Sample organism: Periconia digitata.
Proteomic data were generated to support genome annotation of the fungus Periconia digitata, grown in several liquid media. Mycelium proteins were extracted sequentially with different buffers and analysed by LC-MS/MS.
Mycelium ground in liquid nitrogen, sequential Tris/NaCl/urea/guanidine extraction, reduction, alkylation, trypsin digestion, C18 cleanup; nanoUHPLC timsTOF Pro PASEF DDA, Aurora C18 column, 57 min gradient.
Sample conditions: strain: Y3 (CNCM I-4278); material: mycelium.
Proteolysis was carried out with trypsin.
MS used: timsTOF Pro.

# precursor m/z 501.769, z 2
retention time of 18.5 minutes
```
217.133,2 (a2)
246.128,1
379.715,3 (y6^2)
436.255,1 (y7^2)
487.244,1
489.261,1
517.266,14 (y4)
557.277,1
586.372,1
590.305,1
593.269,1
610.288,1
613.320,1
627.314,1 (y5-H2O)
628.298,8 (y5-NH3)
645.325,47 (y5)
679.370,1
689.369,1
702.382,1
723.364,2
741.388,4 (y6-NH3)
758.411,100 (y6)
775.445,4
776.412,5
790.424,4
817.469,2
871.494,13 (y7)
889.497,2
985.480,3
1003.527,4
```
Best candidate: MILQEVNR
Chance of being right: 99%
PTMs: none; Molecular formula: C42H75N13O13S; Calculated mass: 1001.5328 Da; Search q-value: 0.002; Taxon: Periconia digitata